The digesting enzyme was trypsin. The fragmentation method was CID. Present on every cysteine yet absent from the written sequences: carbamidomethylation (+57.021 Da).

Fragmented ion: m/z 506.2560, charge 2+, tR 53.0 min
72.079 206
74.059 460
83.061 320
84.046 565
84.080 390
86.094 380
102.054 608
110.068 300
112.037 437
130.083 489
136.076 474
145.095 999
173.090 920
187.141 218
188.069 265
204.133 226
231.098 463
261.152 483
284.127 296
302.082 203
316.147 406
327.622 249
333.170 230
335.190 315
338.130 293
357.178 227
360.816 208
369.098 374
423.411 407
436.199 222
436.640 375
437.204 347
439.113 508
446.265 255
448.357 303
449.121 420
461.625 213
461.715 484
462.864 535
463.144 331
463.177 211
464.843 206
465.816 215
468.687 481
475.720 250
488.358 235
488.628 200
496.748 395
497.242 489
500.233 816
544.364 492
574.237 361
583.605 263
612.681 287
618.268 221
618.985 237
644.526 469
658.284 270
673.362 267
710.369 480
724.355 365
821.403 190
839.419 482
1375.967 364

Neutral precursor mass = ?
Take the m/z, subtract 1.00728, multiply what remains by 2, and you get 1010.497 Da.

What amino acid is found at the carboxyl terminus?
K, lysine.

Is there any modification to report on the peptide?
None to report.

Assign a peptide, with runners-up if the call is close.
#1 ATEYTLEGK - secure, 98%

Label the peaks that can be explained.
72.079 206 unassigned
74.059 460 immonium T
83.061 320 unassigned
84.046 565 unassigned
84.080 390 immonium K-NH3
86.094 380 immonium L/I
102.054 608 immonium E
110.068 300 unassigned
112.037 437 unassigned
130.083 489 unassigned
136.076 474 immonium Y
145.095 999 a2
173.090 920 b2
187.141 218 unassigned
188.069 265 unassigned
204.133 226 y2
231.098 463 unassigned
261.152 483 unassigned
284.127 296 b3-H2O
302.082 203 unassigned
316.147 406 y3-NH3
327.622 249 unassigned
333.170 230 unassigned
335.190 315 unassigned
338.130 293 unassigned
357.178 227 unassigned
360.816 208 unassigned
369.098 374 unassigned
423.411 407 unassigned
436.199 222 unassigned
436.640 375 unassigned
437.204 347 unassigned
439.113 508 unassigned
446.265 255 y4
448.357 303 unassigned
449.121 420 unassigned
461.625 213 unassigned
461.715 484 unassigned
462.864 535 unassigned
463.144 331 unassigned
463.177 211 unassigned
464.843 206 unassigned
465.816 215 unassigned
468.687 481 unassigned
475.720 250 unassigned
488.358 235 unassigned
488.628 200 unassigned
496.748 395 unassigned
497.242 489 p-H2O 2+
500.233 816 unassigned
544.364 492 unassigned
574.237 361 unassigned
583.605 263 unassigned
612.681 287 unassigned
618.268 221 unassigned
618.985 237 unassigned
644.526 469 unassigned
658.284 270 unassigned
673.362 267 unassigned
710.369 480 y6
724.355 365 unassigned
821.403 190 y7-H2O
839.419 482 y7
1375.967 364 unassigned

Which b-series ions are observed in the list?
b2.

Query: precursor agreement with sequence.
The error is +5.3 ppm, given a calculated m/z of 506.2533.

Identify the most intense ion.
The m/z 145.095 peak is a2, meaning the first 2 residues (AT), charge 1+, minus CO.